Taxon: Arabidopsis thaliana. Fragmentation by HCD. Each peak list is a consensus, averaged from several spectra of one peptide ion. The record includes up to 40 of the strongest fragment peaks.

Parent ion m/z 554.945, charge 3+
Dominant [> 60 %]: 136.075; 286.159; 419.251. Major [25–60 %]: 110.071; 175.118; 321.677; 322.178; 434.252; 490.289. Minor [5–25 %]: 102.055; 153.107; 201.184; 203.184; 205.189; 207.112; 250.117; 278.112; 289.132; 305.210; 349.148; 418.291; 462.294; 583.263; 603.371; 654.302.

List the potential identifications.
[iTRAQ8plex]-NALENYAYNMR
Certainty: 0.99

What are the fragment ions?
- imm. E, 102.055
- imm. Y, 136.075
- y1+, 175.118
- internal NY-CO, 250.117
- internal NY, 278.112
- y2-NH3+, 289.132
- cleaved tag, 305.210
- internal NYA, 349.148
- b1+, 419.251
- a2+, 462.294
- b2+, 490.289
- y4+, 583.263
- b3+, 603.371
- y5+, 654.302